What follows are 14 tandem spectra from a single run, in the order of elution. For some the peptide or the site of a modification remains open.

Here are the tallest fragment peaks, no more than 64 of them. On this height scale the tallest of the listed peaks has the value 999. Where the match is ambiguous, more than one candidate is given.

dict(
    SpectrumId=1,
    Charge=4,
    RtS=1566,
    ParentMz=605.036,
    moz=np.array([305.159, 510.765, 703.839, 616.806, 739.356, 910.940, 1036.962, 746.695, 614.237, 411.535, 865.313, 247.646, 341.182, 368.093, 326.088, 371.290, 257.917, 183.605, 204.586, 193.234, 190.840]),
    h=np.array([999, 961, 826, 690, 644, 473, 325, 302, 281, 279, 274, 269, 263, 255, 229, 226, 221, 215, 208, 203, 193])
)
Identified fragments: -
Possible sequences: no peptide assigned

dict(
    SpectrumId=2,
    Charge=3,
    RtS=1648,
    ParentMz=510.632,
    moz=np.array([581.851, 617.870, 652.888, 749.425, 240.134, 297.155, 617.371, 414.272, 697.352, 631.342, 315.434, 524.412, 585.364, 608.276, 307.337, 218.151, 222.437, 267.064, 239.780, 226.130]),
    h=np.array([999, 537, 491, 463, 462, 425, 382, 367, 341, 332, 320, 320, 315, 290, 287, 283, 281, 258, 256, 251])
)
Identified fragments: -
Possible sequences: not identified

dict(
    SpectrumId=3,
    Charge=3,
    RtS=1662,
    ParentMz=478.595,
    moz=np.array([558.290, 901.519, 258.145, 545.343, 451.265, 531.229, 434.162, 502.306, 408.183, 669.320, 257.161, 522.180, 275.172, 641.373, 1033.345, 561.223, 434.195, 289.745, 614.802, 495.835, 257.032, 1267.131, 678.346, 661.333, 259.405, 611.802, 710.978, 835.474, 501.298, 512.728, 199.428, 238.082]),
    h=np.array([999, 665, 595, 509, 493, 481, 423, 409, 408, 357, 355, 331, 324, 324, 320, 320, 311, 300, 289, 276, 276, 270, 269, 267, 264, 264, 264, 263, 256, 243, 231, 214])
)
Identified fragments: y(5) = 502.306; y(9) = 901.519; y(9)^2 = 451.265; b(5) = 434.195
Possible sequences: {"TASSSVGQTIGKAAR": 0.60}

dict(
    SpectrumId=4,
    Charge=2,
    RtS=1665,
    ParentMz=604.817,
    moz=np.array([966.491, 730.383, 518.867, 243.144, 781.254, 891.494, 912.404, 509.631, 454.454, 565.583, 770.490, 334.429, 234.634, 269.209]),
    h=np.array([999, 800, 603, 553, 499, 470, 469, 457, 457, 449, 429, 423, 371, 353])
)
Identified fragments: -
Possible sequences: no peptide assigned

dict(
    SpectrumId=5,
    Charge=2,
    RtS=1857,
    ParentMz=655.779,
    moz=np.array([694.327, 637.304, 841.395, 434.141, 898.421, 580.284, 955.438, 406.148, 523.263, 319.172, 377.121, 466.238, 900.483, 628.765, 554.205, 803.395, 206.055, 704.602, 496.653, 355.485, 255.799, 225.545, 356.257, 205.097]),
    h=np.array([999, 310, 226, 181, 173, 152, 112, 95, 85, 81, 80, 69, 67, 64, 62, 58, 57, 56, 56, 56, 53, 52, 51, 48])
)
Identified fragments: -
Possible sequences: unassigned

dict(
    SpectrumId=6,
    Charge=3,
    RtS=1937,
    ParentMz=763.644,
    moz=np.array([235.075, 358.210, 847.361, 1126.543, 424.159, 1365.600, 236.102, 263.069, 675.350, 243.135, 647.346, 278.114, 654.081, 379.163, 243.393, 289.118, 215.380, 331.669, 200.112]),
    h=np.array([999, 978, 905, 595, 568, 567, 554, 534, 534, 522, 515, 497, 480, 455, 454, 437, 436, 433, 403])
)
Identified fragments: -
Possible sequences: unknown

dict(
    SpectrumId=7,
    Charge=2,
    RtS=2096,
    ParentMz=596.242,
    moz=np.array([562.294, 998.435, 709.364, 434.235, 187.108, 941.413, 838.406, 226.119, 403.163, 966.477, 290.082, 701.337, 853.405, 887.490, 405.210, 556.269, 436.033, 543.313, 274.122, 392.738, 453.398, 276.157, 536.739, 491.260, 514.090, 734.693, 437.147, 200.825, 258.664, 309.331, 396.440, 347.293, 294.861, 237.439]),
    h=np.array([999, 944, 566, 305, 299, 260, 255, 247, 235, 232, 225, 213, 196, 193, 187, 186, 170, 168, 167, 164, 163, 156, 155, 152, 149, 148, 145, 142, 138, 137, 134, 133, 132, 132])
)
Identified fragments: -
Possible sequences: unknown

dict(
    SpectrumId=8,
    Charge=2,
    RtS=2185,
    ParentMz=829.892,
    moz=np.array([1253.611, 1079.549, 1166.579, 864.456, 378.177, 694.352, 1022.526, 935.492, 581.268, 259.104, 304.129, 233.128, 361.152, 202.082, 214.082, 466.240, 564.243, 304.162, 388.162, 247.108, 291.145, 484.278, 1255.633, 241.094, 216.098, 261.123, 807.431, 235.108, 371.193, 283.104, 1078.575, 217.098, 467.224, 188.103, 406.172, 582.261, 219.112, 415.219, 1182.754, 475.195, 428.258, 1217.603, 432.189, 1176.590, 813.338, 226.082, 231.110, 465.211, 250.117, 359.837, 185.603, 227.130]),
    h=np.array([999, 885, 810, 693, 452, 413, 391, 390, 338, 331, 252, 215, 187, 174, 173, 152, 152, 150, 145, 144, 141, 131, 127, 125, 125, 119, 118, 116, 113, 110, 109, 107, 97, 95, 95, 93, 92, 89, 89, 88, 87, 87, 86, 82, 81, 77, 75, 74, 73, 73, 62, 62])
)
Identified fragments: -
Possible sequences: unidentified

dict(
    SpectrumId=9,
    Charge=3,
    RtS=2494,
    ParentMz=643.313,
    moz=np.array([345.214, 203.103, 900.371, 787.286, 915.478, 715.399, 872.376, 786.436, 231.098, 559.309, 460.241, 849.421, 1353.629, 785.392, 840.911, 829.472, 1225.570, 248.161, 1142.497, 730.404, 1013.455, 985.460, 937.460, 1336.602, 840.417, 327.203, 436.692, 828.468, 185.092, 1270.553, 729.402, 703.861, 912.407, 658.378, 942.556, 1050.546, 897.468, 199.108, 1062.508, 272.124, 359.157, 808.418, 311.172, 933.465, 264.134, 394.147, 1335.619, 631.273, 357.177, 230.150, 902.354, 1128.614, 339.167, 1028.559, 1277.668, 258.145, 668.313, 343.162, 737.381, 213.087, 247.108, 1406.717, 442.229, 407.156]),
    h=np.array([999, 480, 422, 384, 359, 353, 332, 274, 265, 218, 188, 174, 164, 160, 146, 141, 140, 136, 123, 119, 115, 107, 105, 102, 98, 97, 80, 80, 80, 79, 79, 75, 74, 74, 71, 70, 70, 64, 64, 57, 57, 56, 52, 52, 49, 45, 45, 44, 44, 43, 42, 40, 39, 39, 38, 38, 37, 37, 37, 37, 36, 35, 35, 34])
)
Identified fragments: -
Possible sequences: no reliable match

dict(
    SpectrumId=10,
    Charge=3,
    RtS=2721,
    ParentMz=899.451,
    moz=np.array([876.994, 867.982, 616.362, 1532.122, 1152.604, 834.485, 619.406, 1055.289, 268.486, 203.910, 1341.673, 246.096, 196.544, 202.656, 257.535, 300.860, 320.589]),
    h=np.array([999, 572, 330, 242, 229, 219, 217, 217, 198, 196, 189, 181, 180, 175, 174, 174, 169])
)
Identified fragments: -
Possible sequences: none found

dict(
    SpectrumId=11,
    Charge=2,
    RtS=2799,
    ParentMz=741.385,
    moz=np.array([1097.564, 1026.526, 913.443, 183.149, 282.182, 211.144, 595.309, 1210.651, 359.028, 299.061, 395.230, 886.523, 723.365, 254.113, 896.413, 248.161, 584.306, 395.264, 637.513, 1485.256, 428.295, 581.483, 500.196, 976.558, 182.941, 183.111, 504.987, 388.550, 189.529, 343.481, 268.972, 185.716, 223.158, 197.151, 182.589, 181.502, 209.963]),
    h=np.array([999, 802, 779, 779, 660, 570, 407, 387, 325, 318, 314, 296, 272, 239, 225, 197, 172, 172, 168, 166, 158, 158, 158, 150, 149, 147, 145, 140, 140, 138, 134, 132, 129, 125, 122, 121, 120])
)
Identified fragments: -
Possible sequences: unassigned

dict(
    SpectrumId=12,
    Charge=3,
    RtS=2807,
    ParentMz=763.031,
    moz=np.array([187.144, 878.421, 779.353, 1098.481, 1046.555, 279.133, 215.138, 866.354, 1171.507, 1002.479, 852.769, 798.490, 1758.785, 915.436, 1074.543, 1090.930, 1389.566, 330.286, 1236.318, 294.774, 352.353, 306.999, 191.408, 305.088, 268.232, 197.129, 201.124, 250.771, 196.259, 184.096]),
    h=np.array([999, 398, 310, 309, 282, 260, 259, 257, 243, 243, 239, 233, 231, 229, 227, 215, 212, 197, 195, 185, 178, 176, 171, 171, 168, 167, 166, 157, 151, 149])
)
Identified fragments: -
Possible sequences: no reliable match

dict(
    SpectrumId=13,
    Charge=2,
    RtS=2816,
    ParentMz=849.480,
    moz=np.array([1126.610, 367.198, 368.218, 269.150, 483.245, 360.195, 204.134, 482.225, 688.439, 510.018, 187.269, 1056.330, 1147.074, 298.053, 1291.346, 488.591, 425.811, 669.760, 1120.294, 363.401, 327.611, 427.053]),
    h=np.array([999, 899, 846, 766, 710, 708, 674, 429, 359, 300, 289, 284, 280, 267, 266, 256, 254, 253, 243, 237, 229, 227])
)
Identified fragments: y(6) = 688.439; y(10) = 1126.610; b(3) +VLM[Oxidation] = 360.195
Possible sequences: {"VLM[Oxidation]VLPPEDSVLLTR": 0.60}

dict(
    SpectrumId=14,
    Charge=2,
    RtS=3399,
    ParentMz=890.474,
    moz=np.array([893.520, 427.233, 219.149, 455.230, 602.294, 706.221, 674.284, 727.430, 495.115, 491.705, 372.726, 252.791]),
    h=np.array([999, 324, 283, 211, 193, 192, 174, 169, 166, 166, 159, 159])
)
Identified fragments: y(9) = 893.520; b(4) = 455.230; b(5) +F = 602.294; a(4) = 427.233
Possible sequences: {"[Gln->pyro-Glu]-QPFVFDGIPSPPLVAGR": 0.60}

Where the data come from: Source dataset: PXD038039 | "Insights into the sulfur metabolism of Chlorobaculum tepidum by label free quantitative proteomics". The sample was prepared from Chlorobaculum tepidum TLS. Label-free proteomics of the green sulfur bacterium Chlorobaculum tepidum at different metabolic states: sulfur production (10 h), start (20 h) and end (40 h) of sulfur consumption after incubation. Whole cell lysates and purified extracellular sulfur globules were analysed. Experimental condition: material: extracellular sulfur globules; time: 20 hours post incubation. enzyme=trypsin. The method of fragmentation was HCD.